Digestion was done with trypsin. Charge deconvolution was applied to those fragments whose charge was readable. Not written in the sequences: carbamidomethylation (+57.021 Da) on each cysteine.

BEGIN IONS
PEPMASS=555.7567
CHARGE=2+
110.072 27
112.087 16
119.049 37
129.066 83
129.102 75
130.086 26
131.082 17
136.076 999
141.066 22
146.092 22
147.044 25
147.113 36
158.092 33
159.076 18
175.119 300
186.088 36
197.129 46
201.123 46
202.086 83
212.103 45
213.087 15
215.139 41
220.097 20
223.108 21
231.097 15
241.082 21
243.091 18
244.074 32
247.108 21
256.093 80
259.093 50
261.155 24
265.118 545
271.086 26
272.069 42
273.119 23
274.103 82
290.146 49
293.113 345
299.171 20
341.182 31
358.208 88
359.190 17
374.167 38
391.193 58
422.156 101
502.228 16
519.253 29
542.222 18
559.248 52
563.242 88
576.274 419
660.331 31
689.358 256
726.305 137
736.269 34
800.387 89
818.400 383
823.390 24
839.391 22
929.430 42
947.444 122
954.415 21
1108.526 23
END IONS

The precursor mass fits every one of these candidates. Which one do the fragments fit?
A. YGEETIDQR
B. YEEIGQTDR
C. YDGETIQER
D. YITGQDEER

B fits best. Series b and y, matched ions: 2 for A, 10 for B, 2 for C and 2 for D.

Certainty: 99%
Peak labels: 112.087 is imm. R-NH3, 136.076 is imm. Y, 158.092 is y(1)-NH3, 175.119 is y(1), 186.088 is internal GQ, 231.097 is internal EE-CO, 241.082 is internal EE-H2O, 259.093 is internal EE, 265.118 is a(2), 273.119 is y(2)-NH3, 290.146 is y(2), 293.113 is b(2), 299.171 is internal IGQ, 374.167 is y(3)-NH3, 391.193 is y(3), 422.156 is b(3), 502.228 is y(4)-NH3, 519.253 is y(4), 559.248 is y(5)-NH3, 576.274 is y(5), 689.358 is y(6), 800.387 is y(7)-H2O, 818.400 is y(7), 929.430 is y(8)-H2O, 947.444 is y(8)